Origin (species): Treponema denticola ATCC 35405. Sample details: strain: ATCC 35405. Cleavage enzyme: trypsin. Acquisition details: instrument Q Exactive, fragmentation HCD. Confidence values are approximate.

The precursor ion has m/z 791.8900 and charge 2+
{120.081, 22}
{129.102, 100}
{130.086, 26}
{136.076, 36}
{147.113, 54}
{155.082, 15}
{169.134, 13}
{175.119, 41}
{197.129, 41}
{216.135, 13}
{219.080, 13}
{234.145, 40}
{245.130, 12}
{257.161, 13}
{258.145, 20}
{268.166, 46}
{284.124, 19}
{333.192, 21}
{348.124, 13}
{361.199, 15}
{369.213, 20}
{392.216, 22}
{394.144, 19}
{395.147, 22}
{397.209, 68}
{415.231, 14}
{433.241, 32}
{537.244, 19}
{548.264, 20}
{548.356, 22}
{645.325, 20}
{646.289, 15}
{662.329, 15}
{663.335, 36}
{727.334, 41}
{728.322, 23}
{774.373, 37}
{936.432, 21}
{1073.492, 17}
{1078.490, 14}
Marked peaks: 147.113 y1, 234.145 y2, 392.216 y4, 936.432 y9, 1073.492 y10, 537.244 y10²⁺, 197.129 b2, 268.166 b3, 397.209 b4, 1078.490 b10, 129.102 y1-H2O, 130.086 y1-NH3, 216.135 y2-H2O, 169.134 a2, 369.213 a4
Proposed sequence: (+26)-LGAEIHNDDSLSASK (confidence 90%)
Backbone bonds with an ion: 9 of 14
Protein: histidine kinase (TDE_2502, Q73JV9)
Protein positions: 461-475
Neutral mass: 1581.765 Da
Order taken from the database: L1-G2, N7-S10, S12-A13